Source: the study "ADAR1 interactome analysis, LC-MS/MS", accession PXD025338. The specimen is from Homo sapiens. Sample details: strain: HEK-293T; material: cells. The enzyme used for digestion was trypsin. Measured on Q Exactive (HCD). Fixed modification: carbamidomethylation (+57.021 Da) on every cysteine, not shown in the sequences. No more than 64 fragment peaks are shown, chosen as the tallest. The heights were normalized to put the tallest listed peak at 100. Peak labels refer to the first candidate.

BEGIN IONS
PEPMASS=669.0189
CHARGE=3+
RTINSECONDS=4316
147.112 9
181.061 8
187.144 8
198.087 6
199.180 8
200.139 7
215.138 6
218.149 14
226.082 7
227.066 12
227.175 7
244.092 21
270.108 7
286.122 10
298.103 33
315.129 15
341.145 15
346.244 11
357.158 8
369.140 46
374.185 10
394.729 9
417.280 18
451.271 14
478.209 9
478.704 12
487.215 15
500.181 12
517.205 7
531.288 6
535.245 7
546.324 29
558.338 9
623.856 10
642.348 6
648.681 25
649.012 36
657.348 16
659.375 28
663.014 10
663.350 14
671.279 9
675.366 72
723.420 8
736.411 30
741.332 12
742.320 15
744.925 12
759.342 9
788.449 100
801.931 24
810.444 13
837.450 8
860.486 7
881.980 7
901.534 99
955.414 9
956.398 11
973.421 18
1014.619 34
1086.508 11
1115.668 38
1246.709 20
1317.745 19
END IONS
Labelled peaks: 147.112 is y1 | 187.144 is TI-CO internal | 199.180 is IL-CO internal | 200.139 is y2-H2O | 215.138 is TI internal | 218.149 is y2 | 226.082 is b2-H2O | 227.066 is b2-NH3 | 227.175 is IL internal | 244.092 is b2 | 298.103 is b3-NH3 | 315.129 is b3 | 346.244 is y3 | 369.140 is b4-NH3 | 374.185 is AMK[+43.0058] internal | 394.729 is y7^2 | 417.280 is y4 | 451.271 is y8^2 | 487.215 is b9-H2O^2 | 500.181 is b5-NH3 | 517.205 is b5 | 546.324 is y5 | 558.338 is y10^2 | 623.856 is y11^2 | 659.375 is y12^2 | 663.014 is p-H2O^3 | 663.350 is p-NH3^3 | 671.279 is b6-NH3 | 675.366 is y6 | 736.411 is y13-NH3^2 | 741.332 is b7-H2O | 742.320 is b7-NH3 | 744.925 is y13^2 | 759.342 is b7 | 788.449 is y7 | 801.931 is y14-NH3^2 | 810.444 is y14^2 | 837.450 is y15-NH3^2 | 901.534 is y8 | 973.421 is b9-H2O | 1014.619 is y9 | 1086.508 is b10-H2O | 1115.668 is y10 | 1246.709 is y11 | 1317.745 is y12
Likeliest peptide: QDAAMK[+43.0058]AMTILLEEAKAK [strong, 90%]
Modified residues: carbamylation on K6 | Elemental formula: C85H149N23O28S2 | Calculated monoisotopic mass: 2004.0384 Da | Share of listed intensity explained: 81% | Backbone bonds with an ion: 16 of 17 | Precursor neutral mass: 2004.035 Da | Stretches of unproven order: Q1-D2